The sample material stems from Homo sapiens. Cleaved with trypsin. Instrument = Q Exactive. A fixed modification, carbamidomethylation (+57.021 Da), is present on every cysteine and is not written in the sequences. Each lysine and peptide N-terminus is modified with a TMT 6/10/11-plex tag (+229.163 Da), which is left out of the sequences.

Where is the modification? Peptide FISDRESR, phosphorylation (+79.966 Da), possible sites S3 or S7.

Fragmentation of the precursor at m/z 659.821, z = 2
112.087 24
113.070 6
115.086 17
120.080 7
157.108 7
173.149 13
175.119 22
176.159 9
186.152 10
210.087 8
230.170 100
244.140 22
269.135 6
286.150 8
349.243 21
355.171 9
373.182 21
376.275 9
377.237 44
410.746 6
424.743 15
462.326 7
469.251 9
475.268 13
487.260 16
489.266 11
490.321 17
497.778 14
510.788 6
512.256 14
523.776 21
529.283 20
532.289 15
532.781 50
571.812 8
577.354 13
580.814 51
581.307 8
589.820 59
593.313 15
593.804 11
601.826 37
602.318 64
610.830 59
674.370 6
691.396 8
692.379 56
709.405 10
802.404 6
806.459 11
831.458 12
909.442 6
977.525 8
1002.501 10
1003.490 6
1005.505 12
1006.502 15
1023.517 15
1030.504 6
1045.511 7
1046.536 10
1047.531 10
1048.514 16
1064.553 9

On the basis of b5++ at 424.743, b3 at 577.354 and b4 at 692.379, the site that fits is S7, not S3. The modification sits at S7, so the peptide is FISDRES(+79.97)R.

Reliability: very high, 99%
Assigned peaks:
| m/z | ion |
|---|---|
| 112.087 | imm(R-NH3) |
| 120.080 | imm(F) |
| 157.108 | y1-H2O |
| 175.119 | y1 |
| 230.170 | whole tag |
| 244.140 | y2-H3PO4 |
| 349.243 | a1 |
| 373.182 | y3-H3PO4 |
| 377.237 | b1 |
| 424.743 | b5++ |
| 462.326 | a2 |
| 489.266 | b6++ |
| 490.321 | b2 |
| 523.776 | b7-H3PO4++ |
| 529.283 | y4-H3PO4 |
| 577.354 | b3 |
| 610.830 | prec-H3PO4++ |
| 674.370 | b4-H2O |
| 692.379 | b4 |
| 831.458 | b5-NH3 |
| 977.525 | b6 |
| 1046.536 | b7-H3PO4 |
| 1047.531 | b7-H3PO4 isotope |